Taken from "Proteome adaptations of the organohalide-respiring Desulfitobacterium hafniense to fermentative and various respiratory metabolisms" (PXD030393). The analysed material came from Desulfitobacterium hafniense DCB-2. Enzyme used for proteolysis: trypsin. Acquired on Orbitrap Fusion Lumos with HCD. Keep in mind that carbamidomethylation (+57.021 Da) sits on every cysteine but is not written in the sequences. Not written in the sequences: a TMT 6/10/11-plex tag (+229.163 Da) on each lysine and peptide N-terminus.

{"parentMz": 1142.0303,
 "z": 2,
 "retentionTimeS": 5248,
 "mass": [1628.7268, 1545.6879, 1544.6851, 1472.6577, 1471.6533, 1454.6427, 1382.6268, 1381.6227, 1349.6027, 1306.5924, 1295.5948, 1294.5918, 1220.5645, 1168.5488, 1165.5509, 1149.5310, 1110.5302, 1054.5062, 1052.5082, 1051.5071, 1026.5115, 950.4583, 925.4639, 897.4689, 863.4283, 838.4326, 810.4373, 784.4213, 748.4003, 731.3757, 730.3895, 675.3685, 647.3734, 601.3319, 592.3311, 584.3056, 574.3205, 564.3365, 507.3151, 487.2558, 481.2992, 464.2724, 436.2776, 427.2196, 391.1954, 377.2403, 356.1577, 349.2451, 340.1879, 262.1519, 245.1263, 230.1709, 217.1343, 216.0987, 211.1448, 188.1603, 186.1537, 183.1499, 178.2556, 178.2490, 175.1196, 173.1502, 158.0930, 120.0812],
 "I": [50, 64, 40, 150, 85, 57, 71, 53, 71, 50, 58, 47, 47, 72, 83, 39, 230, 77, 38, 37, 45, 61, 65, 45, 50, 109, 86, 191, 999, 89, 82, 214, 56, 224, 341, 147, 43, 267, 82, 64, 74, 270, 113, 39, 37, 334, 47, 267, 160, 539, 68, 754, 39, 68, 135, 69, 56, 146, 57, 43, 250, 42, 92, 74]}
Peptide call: FSQM(ox)YSENTSDFPLESR (high, 99%)
PTMs: oxidation on M4 | Calculated mass: 2282.0364 Da | Backbone bonds with an ion: 15 of 16 | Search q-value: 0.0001 | Protein match: Swt1-like HEPN domain-containing protein (Dhaf_0639, B8FV58) | Protein positions: 495-511 | Neutral mass: 2282.046 Da | Order not shown by the fragments: P13-L14
Assigned peaks: {"y1": 175.12, "y2": 262.15, "y3": 391.20, "y5": 601.33, "y6": 748.40, "y7": 863.43, "y8": 950.46, "y9": 1051.51, "y10": 1165.55, "y11": 1294.59, "y12": 1381.62, "y13": 1544.69, "b1": 377.24, "b2": 464.27, "b3": 592.33, "y1-NH3": 158.09, "y2-NH3": 245.13, "y4-NH3": 487.26, "y5-NH3": 584.31, "y6-H2O": 730.39, "y6-NH3": 731.38, "b3-H2O": 574.32, "b4-CH4SO": 675.37, "b5-CH4SO": 838.43, "b6-CH4SO": 925.46, "b7-CH4SO": 1054.51, "b8-CH4SO": 1168.55, "b11-CH4SO": 1471.65, "a1": 349.25, "a2": 436.28, "a3": 564.34, "int(PL-CO)": 183.15, "int(PL)": 211.14, "int(SQ)": 216.10, "int(PLE)": 340.19, "int(PLES)": 427.22, "Imm-F": 120.08, "cleaved tag": 230.17, "y9 iso1": 1052.51, "y11 iso1": 1295.59, "y12 iso1": 1382.63, "b11-CH4SO iso1": 1472.66, "y13 iso1": 1545.69}